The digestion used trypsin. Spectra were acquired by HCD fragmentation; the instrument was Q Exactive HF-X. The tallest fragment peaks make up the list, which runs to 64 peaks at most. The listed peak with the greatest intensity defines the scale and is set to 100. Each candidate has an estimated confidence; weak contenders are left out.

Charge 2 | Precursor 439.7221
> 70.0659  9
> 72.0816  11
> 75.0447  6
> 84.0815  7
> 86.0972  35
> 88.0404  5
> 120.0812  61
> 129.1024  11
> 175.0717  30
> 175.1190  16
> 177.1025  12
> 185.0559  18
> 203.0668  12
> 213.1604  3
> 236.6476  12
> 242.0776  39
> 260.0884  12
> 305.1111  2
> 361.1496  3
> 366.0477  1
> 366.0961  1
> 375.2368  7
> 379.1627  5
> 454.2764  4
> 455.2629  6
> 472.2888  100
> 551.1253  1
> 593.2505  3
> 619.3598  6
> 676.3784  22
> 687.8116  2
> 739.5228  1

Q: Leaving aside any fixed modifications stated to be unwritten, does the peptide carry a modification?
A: Negative.

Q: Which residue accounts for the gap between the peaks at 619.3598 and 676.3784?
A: Observed 57.0186, residue mass 57.0215, matched to glycine (G).

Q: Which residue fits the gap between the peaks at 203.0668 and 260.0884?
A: The match is glycine (G): gap 57.0216, residue mass 57.0215.

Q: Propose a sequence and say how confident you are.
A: DSGFPSIR [0.99]

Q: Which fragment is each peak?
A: Imm-P (70.07) | Imm-L/I (86.10) | a1+ (88.04) | Imm-F (120.08) | a2+ (175.07) | y1+ (175.12) | b2-H2O+ (185.06) | b2+ (203.07) | y4++ (236.65) | b3-H2O+ (242.08) | b3+ (260.09) | y3+ (375.24) | y4-H2O+ (454.28) | y4-NH3+ (455.26) | y4+ (472.29) | y5+ (619.36) | y6+ (676.38)

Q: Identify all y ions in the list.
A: y1, y3, y4, y5 and y6.

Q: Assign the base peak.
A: That peak, m/z 472.2888, is y4+: the last 4 residues (PSIR), charge 1+.

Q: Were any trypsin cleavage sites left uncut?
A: There are none.

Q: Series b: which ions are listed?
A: b2 and b3.